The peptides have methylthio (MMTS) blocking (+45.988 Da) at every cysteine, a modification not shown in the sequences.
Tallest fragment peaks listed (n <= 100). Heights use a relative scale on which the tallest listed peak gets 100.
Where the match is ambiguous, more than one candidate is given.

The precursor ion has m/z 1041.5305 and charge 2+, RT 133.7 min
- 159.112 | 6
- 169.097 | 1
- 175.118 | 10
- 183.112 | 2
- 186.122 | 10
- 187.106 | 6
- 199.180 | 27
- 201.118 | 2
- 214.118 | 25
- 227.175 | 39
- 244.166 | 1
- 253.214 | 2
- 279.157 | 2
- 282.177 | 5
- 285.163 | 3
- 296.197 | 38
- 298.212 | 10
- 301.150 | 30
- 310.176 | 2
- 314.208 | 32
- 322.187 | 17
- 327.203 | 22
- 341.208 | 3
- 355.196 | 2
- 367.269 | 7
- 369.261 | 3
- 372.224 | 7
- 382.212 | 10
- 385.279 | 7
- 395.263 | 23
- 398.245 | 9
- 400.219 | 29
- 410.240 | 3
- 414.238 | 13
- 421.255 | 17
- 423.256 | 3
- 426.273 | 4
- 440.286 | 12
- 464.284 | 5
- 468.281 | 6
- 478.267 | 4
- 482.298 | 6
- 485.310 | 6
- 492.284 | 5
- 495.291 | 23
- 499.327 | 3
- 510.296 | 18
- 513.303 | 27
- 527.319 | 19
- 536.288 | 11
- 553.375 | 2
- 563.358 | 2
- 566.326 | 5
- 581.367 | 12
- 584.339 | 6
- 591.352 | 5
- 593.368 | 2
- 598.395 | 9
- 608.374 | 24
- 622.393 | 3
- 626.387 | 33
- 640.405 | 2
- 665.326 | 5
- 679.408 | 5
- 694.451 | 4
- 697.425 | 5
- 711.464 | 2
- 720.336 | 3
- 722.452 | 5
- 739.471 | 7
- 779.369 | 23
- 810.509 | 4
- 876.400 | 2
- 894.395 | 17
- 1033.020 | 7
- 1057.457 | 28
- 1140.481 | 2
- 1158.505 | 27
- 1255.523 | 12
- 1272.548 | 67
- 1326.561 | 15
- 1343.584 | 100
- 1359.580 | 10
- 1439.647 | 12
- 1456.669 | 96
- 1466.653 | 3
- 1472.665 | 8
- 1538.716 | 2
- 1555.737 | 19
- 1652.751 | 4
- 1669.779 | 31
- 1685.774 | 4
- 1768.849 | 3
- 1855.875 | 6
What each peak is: 175.12 [y1 +R]; 322.19 [y2 +F]; 421.26 [y3 +V]; 536.29 [y4 +D]; 665.33 [y5 +E]; 779.37 [y6 +N]; 894.40 [y7 +D]; 1057.46 [y8 +Y]; 1158.51 [y9 +T]; 1272.55 [y10 +N]; 1343.58 [y11 +A]; 1456.67 [y12 +L]; 1555.74 [y13 +V]; 1669.78 [y14 +N]; 1768.85 [y15 +V]; 1855.88 [y16 +S]; 227.18 [b2 +LL]; 314.21 [b3 +S]; 527.32 [b5 +VN]; 626.39 [b6 +V]; 739.47 [b7 +L]; 810.51 [b8 +A]; 1255.52 [y10-NH3]; 1326.56 [y11-NH3]; 1439.65 [y12-NH3]; 1538.72 [y13-NH3]; 1652.75 [y14-NH3]; 296.20 [b3-H2O]; 395.26 [b4-H2O]; 510.30 [b5-NH3]; 608.37 [b6-H2O]; 199.18 [a2]; 499.33 [a5]; 598.40 [a6]; 1033.02 [parent-NH3^2+]; 159.11 [internal-SV-CO]; 169.10 [internal-SV-H2O]; 186.12 [internal-VN-CO]; 187.11 [internal-SV]; 214.12 [internal-VN]; 301.15 [internal-SVN]; 327.20 [internal-NVL]; 400.22 [internal-SVNV]; 426.27 [internal-VNVL]
First choice: LLSVNVLANTYDNEDVFR
P(correct): 0.99
PTMs: none | Explained intensity: 77% | Bonds covered: 16 of 17 | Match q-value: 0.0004 | Organism: Heligmosomoides polygyrus | Precursor neutral mass: 2081.046 Da | Termini: one end was not made by the enzyme | Residues the ladder does not order: none

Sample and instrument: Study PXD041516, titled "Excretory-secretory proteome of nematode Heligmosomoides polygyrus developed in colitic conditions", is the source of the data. Sample origin: Heligmosomoides polygyrus bakeri. Conditions of this sample: material: excretory-secretory products; time: L4 stage (6 days post infection). The digesting enzyme was trypsin. Instrument of acquisition: LTQ Orbitrap Elite.